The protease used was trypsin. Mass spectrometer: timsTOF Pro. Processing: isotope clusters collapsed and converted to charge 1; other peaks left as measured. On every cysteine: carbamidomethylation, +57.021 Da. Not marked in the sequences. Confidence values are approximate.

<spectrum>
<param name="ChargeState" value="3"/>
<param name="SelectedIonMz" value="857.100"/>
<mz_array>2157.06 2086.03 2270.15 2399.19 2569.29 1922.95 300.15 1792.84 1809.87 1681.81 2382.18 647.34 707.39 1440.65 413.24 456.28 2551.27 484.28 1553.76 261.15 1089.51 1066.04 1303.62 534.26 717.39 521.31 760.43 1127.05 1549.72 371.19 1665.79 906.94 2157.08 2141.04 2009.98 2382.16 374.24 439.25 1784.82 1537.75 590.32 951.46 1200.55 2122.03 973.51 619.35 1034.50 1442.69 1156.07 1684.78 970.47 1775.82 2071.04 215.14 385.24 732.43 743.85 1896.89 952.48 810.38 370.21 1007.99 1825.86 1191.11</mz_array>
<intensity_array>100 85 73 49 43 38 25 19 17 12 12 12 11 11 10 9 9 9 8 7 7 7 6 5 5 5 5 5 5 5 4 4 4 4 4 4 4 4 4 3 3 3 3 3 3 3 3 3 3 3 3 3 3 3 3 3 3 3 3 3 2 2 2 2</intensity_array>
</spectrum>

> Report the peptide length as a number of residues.
The peptide is 21 residues long.

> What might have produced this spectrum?
GIELAYLQQLHSQHEDWFINK, firm, 99%

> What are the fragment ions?
- y17, 2157.06
- y16, 2086.03
- y18, 2270.15
- y19, 2399.19
- p, 2569.29
- y15, 1922.95
- b3, 300.15
- y14-NH3, 1792.84
- y14, 1809.87
- y13, 1681.81
- b6, 647.34
- y5, 707.39
- y11, 1440.65
- b4, 413.24
- a5, 456.28
- b5, 484.28
- y12, 1553.76
- y2, 261.15
- b18-H2O++, 1089.51
- y10, 1303.62
- y4, 521.31
- b7, 760.43
- y18-NH3++, 1127.05
- y19-NH3, 2382.16
- y3, 374.24
- y7, 951.46
- a6, 619.35
- y16-H2O++, 1034.50
- a4, 385.24
- a7, 732.43
- int(LQQ), 370.21
- y19-H2O++, 1191.11

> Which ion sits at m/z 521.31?
The peak at m/z 521.31 is the ion y4, which here means the last 4 residues (FINK), charge 1+.

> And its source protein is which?
Deoxyguanosine kinase, mitochondrial (Dguok, Q9QX60), residues 213 to 233.

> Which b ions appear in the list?
b3, b4, b5, b6 and b7.

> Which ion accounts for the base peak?
Assignment for m/z 2157.06: y17, i.e. the last 17 residues (AYLQQLHSQHEDWFINK), charge 1+.